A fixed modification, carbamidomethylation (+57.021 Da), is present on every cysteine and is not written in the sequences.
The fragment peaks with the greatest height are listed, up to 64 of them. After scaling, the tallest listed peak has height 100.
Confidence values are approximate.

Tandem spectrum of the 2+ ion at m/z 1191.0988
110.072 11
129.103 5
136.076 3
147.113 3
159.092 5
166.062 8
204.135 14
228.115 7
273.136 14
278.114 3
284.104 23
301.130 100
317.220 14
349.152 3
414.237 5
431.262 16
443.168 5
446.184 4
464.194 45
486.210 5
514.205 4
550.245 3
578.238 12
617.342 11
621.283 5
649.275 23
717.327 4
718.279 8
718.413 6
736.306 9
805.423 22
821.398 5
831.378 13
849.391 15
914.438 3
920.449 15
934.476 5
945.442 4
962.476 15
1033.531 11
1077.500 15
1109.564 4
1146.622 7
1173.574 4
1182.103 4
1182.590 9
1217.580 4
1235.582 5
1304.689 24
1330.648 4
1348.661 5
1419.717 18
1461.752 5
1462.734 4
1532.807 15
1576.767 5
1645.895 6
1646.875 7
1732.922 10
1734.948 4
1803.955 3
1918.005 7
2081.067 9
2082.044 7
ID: YHYNASLLDGTLLDSTWNLGK
Certainty: almost certain, 99%
Runners-up: n/a
Mods: none
Formula: C108H161N27O34
Calculated monoisotopic mass: 2380.1699 Da
Matched intensity: 85%
Protein's organism: Homo sapiens
Observed mass: 2380.183 Da
Order not fixed by the main ion series: G10-T11, S15-T16
Fragment assignments: 147.113 = y1; 204.135 = y2; 317.220 = y3; 431.262 = y4; 617.342 = y5; 805.423 = y7; 920.449 = y8; 1033.531 = y9; 1146.622 = y10; 1304.689 = y12; 1419.717 = y13; 1532.807 = y14; 1645.895 = y15; 1732.922 = y16; 1803.955 = y17; 1918.005 = y18; 2081.067 = y19; 1109.564 = y20^2+; 301.130 = b2; 464.194 = b3; 578.238 = b4; 649.275 = b5; 736.306 = b6; 849.391 = b7; 962.476 = b8; 1077.500 = b9; 1235.582 = b11; 1348.661 = b12; 1461.752 = b13; 1576.767 = b14; 129.103 = y1-18; 414.237 = y4-17; 446.184 = b3-18; 831.378 = b7-18; 945.442 = b8-17; 1330.648 = b12-18; 273.136 = a2; 550.245 = a4; 621.283 = a5; 821.398 = a7; 934.476 = a8; 1182.590 = parent-17^2+; 278.114 = internal-YN; 349.152 = internal-YNA; 486.210 = internal-HYNA; 110.072 = immonium H; 136.076 = immonium Y; 159.092 = immonium W

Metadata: Organism(s): Homo sapiens. The proteins had been digested by trypsin. How were the ions fragmented? By HCD.